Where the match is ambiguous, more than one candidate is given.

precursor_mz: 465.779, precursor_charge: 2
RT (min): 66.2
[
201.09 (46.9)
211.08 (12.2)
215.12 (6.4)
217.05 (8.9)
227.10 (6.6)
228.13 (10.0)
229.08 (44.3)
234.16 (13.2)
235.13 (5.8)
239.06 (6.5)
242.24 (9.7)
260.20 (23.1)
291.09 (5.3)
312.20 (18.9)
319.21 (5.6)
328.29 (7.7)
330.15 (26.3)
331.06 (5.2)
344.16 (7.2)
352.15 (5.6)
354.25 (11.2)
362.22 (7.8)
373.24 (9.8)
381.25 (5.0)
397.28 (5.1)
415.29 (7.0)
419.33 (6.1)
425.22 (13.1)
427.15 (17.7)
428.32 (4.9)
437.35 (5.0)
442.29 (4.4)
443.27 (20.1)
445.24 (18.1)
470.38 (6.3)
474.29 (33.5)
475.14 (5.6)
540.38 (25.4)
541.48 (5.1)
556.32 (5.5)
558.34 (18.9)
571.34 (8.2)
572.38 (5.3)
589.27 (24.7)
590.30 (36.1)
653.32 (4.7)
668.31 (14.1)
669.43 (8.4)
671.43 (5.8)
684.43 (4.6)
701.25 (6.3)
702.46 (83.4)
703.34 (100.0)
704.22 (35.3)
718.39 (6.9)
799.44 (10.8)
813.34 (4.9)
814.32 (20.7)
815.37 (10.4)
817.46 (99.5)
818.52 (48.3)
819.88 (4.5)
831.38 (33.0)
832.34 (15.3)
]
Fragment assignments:
260.20	y2 +LK
373.24	y3 +L
474.29	y4 +T
589.27	y5 +D
702.46	y6 +L
817.46	y7 +D
229.08	b2 +LD
558.34	b5 +LDT
671.43	b6 +L
242.24	y2-H2O
571.34	y5-H2O
684.43	y6-H2O
799.44	y7-H2O
211.08	b2-H2O
653.32	b6-H2O
201.09	a2
475.14	y4 M+1
818.52	y7 M+1
Proposed peptide: LDLDTLLK (confidence 99%)
Modifications: none
Elemental formula: C42H75N9O14
Monoisotopic mass: 929.5433 Da
Explained intensity: 45%
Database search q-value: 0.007
Neutral mass: 929.543 Da
Order taken from the database: L7-K8

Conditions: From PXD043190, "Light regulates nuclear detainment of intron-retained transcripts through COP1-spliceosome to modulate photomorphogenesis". Organism: Arabidopsis thaliana. The sample: genotype: DCS6 overexpression (YFP tag); treatment: immunoprecipitation bait DCS6 (YFP tag). Digestion enzyme: trypsin. For these measurements the instrument was Orbitrap Fusion and fragmentation was done by HCD. Fragment tolerance: 0.5 m/z.